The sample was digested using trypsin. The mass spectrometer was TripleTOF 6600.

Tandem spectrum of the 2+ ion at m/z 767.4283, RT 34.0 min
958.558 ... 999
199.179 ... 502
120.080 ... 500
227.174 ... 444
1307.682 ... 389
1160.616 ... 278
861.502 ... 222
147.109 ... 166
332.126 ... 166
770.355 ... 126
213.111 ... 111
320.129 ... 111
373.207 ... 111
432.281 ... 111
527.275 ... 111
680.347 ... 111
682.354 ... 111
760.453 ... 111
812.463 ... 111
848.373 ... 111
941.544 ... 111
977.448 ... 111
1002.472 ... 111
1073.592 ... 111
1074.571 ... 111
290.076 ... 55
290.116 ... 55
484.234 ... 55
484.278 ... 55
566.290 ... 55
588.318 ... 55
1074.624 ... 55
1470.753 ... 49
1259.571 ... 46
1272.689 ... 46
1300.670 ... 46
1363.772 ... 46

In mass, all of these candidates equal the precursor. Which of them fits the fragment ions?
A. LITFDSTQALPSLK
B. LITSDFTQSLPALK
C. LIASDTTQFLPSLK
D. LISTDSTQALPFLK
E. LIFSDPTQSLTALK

Answer: E

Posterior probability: 99%
Annotation: y4 = 432.281, y7 = 760.453, y8 = 861.502, y9 = 958.558, y10 = 1073.592, y11 = 1160.616, y12 = 1307.682, b2 = 227.174, a2 = 199.179, int SLTA = 373.207, imm. F = 120.080